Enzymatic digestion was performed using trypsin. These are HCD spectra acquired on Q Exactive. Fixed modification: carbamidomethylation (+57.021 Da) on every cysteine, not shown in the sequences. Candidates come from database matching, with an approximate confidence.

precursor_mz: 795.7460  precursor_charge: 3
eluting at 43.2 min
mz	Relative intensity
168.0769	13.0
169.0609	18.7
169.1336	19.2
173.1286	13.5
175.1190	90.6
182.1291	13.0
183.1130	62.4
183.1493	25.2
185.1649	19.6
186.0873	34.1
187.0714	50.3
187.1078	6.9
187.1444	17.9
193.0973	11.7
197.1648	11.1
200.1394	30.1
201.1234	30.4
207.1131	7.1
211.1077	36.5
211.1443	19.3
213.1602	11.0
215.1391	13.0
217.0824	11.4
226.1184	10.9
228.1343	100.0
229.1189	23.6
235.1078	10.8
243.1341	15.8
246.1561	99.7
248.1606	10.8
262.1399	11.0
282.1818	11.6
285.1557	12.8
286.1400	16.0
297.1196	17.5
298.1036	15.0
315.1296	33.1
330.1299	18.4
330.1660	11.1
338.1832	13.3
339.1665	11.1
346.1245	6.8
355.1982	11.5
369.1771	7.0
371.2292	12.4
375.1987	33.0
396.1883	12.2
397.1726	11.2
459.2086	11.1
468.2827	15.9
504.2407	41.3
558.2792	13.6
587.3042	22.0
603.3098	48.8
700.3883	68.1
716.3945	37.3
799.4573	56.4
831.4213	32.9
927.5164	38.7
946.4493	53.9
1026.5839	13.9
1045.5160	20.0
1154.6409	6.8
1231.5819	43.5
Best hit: KLETDLVQVQGEVDDIVQ[+0.9840]EAR - 0.99
Chemical formula: C101H169N27O39
Matched intensity: 74%
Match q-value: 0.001
Assigned peaks:
internal-GE-H2O	169.06
y1	175.12
internal-LV-CO	185.16
internal-QG	186.09
internal-GE	187.07
internal-VQ-CO	200.14
internal-DL-CO	201.12
internal-LV	213.16
internal-LE-CO	215.14
internal-TD	217.08
internal-VQ	228.13
internal-DL	229.12
internal-LE	243.13
y2	246.16
internal-VQG	285.16
internal-GEV	286.14
internal-QGE-H2O	297.12
internal-QGE	315.13
internal-VDD	330.13
internal-TDL	330.17
internal-ETD	346.12
b3	371.23
y3	375.20
internal-LETD	459.21
y4	504.24
b5	587.30
y5	603.31
b6	700.39
y6	716.39
b7	799.46
y7	831.42
b8	927.52
y8	946.45
b9	1026.58
y9	1045.52
b10	1154.64
y11	1231.58